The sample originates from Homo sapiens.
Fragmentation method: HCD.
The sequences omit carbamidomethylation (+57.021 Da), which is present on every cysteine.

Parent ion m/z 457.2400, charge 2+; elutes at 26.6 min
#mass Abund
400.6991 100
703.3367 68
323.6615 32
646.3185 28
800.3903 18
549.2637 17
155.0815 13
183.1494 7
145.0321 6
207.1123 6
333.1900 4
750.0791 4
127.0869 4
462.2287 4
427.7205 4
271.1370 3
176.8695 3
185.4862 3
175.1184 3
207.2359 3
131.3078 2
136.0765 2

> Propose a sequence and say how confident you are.
LPGPSETGR (confidence 0.99)

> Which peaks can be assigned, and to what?
- 127.09: internal PG-28
- 155.08: internal PG
- 175.12: y1
- 183.15: a2
- 323.66: y6(2+)
- 333.19: y3
- 400.70: y8(2+)
- 462.23: y4
- 549.26: y5
- 646.32: y6
- 703.34: y7
- 800.39: y8

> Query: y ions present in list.
y1, y3, y4, y5, y6, y7 and y8.

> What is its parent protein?
Zinc finger and BTB domain-containing protein 44 (ZBTB44, Q8NCP5), residues 256 to 264.

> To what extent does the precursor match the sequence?
Since the calculated m/z is 457.2405, the error works out to -1.1 ppm.

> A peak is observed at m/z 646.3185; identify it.
mz=646.3185; ion=y6; description=the last 6 residues (PSETGR), charge 1+